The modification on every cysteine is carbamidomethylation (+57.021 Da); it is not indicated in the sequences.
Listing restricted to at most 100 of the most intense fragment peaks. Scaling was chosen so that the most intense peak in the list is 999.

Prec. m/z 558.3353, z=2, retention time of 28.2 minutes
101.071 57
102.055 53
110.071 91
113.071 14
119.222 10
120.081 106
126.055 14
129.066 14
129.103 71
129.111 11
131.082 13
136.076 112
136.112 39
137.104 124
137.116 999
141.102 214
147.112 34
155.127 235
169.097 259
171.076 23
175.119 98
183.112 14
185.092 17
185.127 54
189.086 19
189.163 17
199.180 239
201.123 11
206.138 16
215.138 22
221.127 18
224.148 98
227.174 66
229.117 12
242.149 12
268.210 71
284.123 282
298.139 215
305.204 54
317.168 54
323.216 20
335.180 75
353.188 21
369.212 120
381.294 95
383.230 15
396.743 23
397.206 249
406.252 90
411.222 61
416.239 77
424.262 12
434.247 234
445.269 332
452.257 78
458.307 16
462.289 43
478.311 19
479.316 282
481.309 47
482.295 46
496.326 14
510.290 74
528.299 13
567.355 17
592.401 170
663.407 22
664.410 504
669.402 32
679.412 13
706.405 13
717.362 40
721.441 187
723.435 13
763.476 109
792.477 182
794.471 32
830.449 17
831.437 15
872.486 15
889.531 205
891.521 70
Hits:
- ESK(+8)VPADLLK(+8), probability 99%
Modifications: a heavy SILAC label on K3 and a heavy SILAC label on K10; Monoisotopic mass: 1114.6569 Da; Intensity explained: 43%; Backbone bonds with an ion: 6 of 9; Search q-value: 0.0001; Protein: DNA-dependent protein kinase catalytic subunit (PRKDC, P78527); Observed mass: 1114.656 Da; Order not shown by the fragments: E1-K3, A6-D7
Marked peaks: 155.127: y1 +K(+8); 268.210: y2 +L; 381.294: y3 +L; 567.355: y5 +AD; 664.410: y6 +P; 763.476: y7 +V; 353.188: b3 +ESK(+8); 452.257: b4 +V; 137.116: y1-H2O; 478.311: y4-H2O; 335.180: b3-H2O; 434.247: b4-H2O; 717.362: b7-H2O; 830.449: b8-H2O; 831.437: b8-NH3; 102.055: a1; 189.086: a2; 424.262: a4; 284.123: internal PAD; 305.204: internal SK(+8)V-H2O; 323.216: internal SK(+8)V; 397.206: internal PADL; 510.290: internal PADLL

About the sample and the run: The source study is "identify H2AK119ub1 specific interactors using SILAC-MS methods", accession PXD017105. The analysed material came from Homo sapiens. Digestion: trypsin. How were the spectra acquired? On Q Exactive, using HCD.